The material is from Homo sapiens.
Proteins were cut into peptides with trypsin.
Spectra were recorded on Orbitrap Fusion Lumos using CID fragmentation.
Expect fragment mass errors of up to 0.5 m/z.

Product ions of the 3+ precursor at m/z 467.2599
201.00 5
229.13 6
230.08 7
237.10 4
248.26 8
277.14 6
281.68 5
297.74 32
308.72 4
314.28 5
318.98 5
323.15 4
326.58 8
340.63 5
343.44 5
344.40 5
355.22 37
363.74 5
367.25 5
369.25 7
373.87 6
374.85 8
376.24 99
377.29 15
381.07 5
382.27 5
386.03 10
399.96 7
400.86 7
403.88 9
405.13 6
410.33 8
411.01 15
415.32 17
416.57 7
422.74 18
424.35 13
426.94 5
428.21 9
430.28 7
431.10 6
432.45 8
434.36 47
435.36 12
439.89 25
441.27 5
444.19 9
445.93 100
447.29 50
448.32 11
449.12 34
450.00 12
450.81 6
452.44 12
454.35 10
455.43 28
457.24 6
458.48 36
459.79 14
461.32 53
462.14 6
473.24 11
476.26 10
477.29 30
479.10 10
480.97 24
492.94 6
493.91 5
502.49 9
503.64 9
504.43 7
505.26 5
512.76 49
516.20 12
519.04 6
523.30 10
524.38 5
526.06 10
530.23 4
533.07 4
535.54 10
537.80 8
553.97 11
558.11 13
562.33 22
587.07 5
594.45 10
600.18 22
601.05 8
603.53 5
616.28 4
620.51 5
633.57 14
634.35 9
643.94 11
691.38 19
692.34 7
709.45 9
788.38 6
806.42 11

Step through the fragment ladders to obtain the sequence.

The neutral mass calculated from the precursor m/z 467.2599 and charge 3+ is 1398.758 Da.

y series read C-terminus first; origin at water plus a proton (19.018):
y1 376.24: +357.22 = K(+229.16)
y2 447.29: +71.05 = A
y3 594.45: +147.16 = tentatively F, or M(+15.99)
y4 709.45: +115.00 = D
From the final y ion to the whole peptide (MH+): 690.32 = residues left unassigned

From a start of one proton (1.007), the b ions read from the N-terminal end:
b2 415.32: +414.31 = a mass that would fit G + K(+229.16)
b3 562.33: +147.01 = F
b4 691.38: +129.05 = E
b5 806.42: +115.04 = D
From the final b ion to the full peptide (MH+, water subtracted): 575.33 = residues left unassigned

Putting the steps together: [gap 414.31]FED[gap 147.16]AK(tmt). This is not a full sequence.

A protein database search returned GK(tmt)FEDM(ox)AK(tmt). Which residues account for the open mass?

414.31 Da is GK(tmt), whose residues add up to 414.279.
147.16 Da is M(ox), whose residues add up to 147.035.
The whole peptide comes to 1398.758 Da, against 1398.758 measured.

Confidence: very strong
Assigned peaks: 297.74: y3^2 | 355.22: y4^2 | 376.24: y1 | 377.29: y1+i | 403.88: b5^2 | 415.32: b2 | 430.28: y2-17 | 447.29: y2 | 448.32: y2+i | 461.32: prec-18^3 | 477.29: b6^2 | 512.76: b7^2 | 562.33: b3 | 594.45: y3 | 691.38: b4 | 709.45: y4 | 806.42: b5